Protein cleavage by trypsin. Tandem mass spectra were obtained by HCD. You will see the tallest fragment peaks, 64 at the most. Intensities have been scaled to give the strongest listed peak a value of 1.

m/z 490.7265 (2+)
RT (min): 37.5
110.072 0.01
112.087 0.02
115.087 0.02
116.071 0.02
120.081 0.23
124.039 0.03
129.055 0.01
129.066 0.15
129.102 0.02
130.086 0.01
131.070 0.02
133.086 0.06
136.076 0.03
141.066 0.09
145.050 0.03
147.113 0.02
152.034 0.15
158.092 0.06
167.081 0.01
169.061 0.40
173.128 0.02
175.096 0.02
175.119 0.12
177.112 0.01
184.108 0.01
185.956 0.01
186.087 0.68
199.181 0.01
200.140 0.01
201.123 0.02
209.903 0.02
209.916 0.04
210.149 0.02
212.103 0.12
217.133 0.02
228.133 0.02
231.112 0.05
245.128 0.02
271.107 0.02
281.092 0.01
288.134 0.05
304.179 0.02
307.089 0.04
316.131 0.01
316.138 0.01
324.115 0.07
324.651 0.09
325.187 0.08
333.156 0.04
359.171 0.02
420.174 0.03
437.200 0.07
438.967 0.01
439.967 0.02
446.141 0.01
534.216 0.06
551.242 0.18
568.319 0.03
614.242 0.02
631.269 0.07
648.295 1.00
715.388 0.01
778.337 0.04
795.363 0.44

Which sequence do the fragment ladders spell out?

Neutral precursor mass: 979.438 Da, from m/z 490.7265 at charge 2+.

Beginning at water plus a proton (19.018), read the y ions from the C-terminus:
y1 175.119: +156.101 = R
y2 324.115: +148.996 = C(+45.99)
y3 437.200: +113.085 = L/I
y4 551.242: +114.042 = N
y5 648.295: +97.053 = P
y6 795.363: +147.068 = F
From the final y ion to the whole peptide (MH+): 185.08 = perhaps A + N, or G + Q (order unknown)

b series, read from the N-terminus, starting from a proton (1.007):
b2 186.087: +185.080 = perhaps A + N, or G + Q (order unknown)
b3 333.156: +147.069 = F

Together the steps give {185.080}FPNLC[Methylthio]R, with each open stretch written as its mass. L is written for L/I.

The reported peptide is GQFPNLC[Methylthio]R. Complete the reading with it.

Gap 185.080 -> GQ (185.080)
Calculated mass 979.437 Da; observed 979.438 Da.

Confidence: high
Ion assignments: 112.09 = immonium R-NH3; 120.08 = immonium F; 158.09 = a2; 169.06 = b2-NH3; 175.12 = y1; 184.11 = internal PN-CO; 186.09 = b2; 200.14 = internal NL-CO; 212.10 = internal PN; 217.13 = internal FP-CO; 228.13 = internal NL; 245.13 = internal FP; 307.09 = y2-NH3; 316.13 = b3-NH3; 316.14 = y5-NH3++; 324.12 = y2; 324.65 = y5++; 325.19 = internal PNL; 333.16 = b3; 359.17 = internal FPN; 420.17 = y3-NH3; 437.20 = y3; 534.22 = y4-NH3; 551.24 = y4; 631.27 = y5-NH3; 648.30 = y5; 778.34 = y6-NH3; 795.36 = y6